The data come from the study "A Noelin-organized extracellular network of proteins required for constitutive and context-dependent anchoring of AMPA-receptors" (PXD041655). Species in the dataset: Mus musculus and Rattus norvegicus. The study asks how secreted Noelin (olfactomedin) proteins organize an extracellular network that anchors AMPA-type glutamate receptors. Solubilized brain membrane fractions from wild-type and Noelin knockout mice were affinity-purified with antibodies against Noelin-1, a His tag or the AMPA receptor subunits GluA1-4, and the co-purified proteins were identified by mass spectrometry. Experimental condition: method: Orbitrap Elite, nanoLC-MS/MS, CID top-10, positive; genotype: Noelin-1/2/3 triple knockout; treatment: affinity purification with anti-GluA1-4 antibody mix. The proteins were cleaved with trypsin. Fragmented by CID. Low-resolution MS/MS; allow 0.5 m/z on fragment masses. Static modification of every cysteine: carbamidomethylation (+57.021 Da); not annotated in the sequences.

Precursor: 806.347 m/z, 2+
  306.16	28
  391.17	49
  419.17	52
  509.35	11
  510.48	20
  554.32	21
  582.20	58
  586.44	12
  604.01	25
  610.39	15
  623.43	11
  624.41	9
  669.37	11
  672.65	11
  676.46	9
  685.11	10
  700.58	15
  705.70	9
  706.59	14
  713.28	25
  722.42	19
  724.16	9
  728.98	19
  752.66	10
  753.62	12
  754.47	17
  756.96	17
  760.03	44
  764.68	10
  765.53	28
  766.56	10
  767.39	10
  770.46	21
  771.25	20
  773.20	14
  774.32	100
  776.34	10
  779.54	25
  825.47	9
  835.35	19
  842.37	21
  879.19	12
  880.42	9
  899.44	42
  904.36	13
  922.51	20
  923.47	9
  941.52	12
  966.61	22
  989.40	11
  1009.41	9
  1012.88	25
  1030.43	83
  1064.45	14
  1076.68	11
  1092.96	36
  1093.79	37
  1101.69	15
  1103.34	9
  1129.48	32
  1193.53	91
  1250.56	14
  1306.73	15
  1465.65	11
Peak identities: 306.16 b3; 391.17 a4; 419.17 b4; 509.35 y4; 554.32 a5; 582.20 b5; 623.43 y5; 676.46 b11^2; 713.28 b6; 722.42 y11^2; 770.46 y6; 842.37 b7; 899.44 y7; 989.40 b8; 1030.43 y8; 1103.34 b9; 1193.53 y9; 1250.56 b10; 1306.73 y10; 1465.65 b12
Best hit: (pyro)-QGHIYMEM(ox)NFTNK [0.99]
Modifications: cyclisation to pyroglutamate on the N-terminus and oxidation on M8 | Formula: C70H102N18O22S2 | Calculated mass: 1610.6857 Da | Explained intensity: 43% | Backbone bonds with an ion: 11 of 12 | Measured neutral mass: 1610.679 Da